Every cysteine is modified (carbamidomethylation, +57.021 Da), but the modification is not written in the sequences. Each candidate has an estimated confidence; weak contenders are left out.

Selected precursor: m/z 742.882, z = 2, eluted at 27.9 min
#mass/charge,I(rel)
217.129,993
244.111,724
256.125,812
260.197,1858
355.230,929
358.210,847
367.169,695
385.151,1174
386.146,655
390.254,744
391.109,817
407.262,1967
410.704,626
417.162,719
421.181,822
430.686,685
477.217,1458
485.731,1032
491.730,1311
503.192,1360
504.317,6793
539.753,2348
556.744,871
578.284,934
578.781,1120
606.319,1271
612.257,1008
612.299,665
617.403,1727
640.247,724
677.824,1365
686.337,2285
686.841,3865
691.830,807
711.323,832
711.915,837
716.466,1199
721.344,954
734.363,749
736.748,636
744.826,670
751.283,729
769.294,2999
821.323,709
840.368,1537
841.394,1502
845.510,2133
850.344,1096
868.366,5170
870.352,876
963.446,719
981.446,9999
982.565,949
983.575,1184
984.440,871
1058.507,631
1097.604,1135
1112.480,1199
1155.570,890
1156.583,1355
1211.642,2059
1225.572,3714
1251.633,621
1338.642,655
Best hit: LCNDHEVLPFIK
Reliability: 99%
Other candidates: none found
Molecular formula: C67H105N17O19S
Calculated mass: 1483.7493 Da
Share of listed intensity explained: 63%
Bond coverage: 11 of 11
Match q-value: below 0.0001
From protein: Heterogeneous nuclear ribonucleoprotein L-like (Hnrnpll, Q921F4)
Protein positions: 522-533
Organism: Mus musculus
Neutral mass: 1483.749 Da
Residues whose order the peaks leave open: none
Ions assigned:
260.20,y2+
358.21,internal-LPF
385.15,b6++
407.26,y3+
503.19,b4+
504.32,y4+
539.75,b9++
606.32,y10++
612.26,a5+
617.40,y5+
640.25,b5+
677.82,y11-NH3++
686.34,y11++
716.47,y6+
734.36,p-NH3++
751.28,b6-H2O+
769.29,b6+
840.37,a7+
845.51,y7+
850.34,b7-H2O+
868.37,b7+
963.45,b8-H2O+
981.45,b8+
982.57,y8+
1097.60,y9+
1211.64,y10+
1225.57,b10+
1338.64,b11+

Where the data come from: Biological source: Mus musculus. Sample conditions: material: spleen macrophages; health: beta-thalassemia; genotype: Hbbth3/+ (heterozygous beta1/beta2 globin deletion). Proteins were cut into peptides with trypsin. Data were collected on timsTOF Pro 2.